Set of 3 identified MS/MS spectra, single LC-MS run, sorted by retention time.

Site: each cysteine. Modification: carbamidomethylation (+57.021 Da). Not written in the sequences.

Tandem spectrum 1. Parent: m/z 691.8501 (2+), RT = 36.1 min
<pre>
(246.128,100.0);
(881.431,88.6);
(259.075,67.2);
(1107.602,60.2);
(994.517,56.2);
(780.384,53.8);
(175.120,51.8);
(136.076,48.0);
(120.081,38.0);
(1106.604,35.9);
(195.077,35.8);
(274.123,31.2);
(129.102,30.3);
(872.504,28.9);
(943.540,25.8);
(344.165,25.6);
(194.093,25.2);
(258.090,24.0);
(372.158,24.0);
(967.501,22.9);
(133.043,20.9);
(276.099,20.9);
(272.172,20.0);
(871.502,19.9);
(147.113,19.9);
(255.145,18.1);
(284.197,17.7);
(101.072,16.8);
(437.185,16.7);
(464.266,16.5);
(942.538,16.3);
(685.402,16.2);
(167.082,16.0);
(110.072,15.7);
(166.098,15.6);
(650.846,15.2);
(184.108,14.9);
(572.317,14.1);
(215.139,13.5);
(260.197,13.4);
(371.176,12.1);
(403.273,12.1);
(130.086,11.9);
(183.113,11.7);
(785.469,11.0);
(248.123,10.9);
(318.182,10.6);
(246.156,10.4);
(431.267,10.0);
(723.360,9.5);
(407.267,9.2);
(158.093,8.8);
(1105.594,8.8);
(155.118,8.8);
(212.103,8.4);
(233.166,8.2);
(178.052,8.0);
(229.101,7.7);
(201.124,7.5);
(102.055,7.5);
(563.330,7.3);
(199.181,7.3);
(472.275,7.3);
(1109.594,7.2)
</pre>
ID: QM[Oxidation]ILTGCVAFAR
Certainty: confident
Mods: oxidation on M2; Protein: RAB11-binding protein RELCH (RELCH, Q9P260)
Assignments: 101.072 [a1], 120.081 [imm F], 133.043 [imm C(cam)], 158.093 [y1-NH3], 175.120 [y1], 212.103 [b2-CH4SO], 246.156 [y2], 258.090 [b2-H2O], 259.075 [b2-NH3], 276.099 [b2], 318.182 [int VAF], 371.176 [b3-H2O], 372.158 [b3-NH3], 464.266 [y4], 563.330 [y5], 723.360 [y6], 780.384 [y7], 881.431 [y8], 994.517 [y9], 1107.602 [y10]

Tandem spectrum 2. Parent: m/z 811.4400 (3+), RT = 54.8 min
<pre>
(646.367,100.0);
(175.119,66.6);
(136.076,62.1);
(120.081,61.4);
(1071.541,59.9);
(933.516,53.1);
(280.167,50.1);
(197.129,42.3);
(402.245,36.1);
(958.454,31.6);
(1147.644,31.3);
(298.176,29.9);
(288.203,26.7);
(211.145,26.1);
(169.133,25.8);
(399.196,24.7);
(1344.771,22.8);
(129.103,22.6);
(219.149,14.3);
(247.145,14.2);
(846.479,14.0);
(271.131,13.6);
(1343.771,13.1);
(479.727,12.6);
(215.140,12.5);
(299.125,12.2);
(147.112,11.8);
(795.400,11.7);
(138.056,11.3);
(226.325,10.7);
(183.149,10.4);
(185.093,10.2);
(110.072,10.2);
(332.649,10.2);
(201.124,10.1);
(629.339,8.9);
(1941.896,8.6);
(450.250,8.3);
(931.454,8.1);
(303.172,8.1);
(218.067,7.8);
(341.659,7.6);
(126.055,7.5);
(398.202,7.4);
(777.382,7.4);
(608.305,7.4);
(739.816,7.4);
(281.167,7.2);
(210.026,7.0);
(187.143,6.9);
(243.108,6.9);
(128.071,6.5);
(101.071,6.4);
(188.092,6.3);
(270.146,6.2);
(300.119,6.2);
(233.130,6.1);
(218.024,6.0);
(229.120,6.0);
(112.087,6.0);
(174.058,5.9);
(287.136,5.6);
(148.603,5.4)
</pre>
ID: [Acetyl]-HHGPQTLYLPVTLSSIPVFQR
Certainty: probable
Mods: acetylation on the N-terminus; Protein: Neutral alpha-glucosidase AB (GANAB, Q14697)
Assignments: 101.071 [imm Q], 110.072 [imm H], 112.087 [imm R-NH3], 120.081 [imm F], 136.076 [imm Y], 169.133 [int PV-CO], 175.119 [y1], 183.149 [int LP-CO], 187.143 [int TL-CO], 197.129 [int PV], 201.124 [int VT], 211.145 [int LP], 215.140 [int TL], 219.149 [int VF-CO], 247.145 [int VF], 280.167 [int PVT-H2O], 298.176 [int PVT], 299.125 [b2-H2O], 303.172 [y2], 341.659 [b6-H2O^2], 398.202 [b7-H2O^2], 450.250 [y3], 479.727 [b8-H2O^2], 629.339 [y5-NH3], 646.367 [y5], 795.400 [b7-H2O], 846.479 [y7], 933.516 [y8], 958.454 [b8-H2O], 1071.541 [b9-H2O], 1147.644 [y10], 1343.771 [y12]

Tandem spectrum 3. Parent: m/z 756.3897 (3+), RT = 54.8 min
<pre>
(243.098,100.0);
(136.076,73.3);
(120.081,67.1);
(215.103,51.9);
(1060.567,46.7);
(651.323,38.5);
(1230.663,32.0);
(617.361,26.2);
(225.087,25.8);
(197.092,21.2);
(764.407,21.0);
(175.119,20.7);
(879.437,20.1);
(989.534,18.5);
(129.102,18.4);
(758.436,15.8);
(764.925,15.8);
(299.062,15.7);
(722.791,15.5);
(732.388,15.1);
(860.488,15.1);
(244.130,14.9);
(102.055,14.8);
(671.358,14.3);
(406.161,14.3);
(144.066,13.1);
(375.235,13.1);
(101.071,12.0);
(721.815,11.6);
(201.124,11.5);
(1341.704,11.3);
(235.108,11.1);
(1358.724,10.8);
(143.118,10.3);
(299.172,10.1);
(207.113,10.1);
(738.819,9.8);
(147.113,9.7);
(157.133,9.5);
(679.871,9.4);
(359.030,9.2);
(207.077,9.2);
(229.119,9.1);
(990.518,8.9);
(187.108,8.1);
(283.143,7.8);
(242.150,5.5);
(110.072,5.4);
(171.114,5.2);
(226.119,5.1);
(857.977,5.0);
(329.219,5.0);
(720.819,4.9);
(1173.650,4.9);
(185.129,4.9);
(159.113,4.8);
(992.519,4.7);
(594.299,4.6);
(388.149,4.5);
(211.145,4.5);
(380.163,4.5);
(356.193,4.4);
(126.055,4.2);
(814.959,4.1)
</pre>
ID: [Acetyl]-EAYFSVGLQGIAEKDIETVR
Certainty: confident
Mods: acetylation on the N-terminus; Protein: Presequence protease, mitochondrial (PITRM1, Q5JRX3)
Assignments: 101.071 [imm Q], 102.055 [imm E], 120.081 [imm F], 136.076 [imm Y], 143.118 [int GL-CO], 144.066 [a1], 157.133 [int IA-CO], 159.113 [int SV-CO], 171.114 [int GL], 175.119 [y1], 185.129 [int IA], 187.108 [int SV], 201.124 [int TV], 207.113 [int AY-CO], 215.103 [a2], 225.087 [b2-H2O], 229.119 [int DI], 235.108 [int AY], 242.150 [int LQ], 243.098 [b2], 244.130 [y4-NH3^2], 299.172 [int GLQ], 356.193 [int GLQG], 375.235 [y3], 388.149 [b3-H2O], 406.161 [b3], 617.361 [y5], 671.358 [y12-NH3^2], 679.871 [y12^2], 732.388 [y6], 764.925 [y14^2], 857.977 [y16^2], 860.488 [y7], 989.534 [y8], 1060.567 [y9], 1173.650 [y10], 1230.663 [y11], 1341.704 [y12-NH3], 1358.724 [y12]

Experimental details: The biological material was derived from Homo sapiens. Experimental condition: material: ejaculated spermatozoa. Protease: trypsin. Fragmentation: HCD.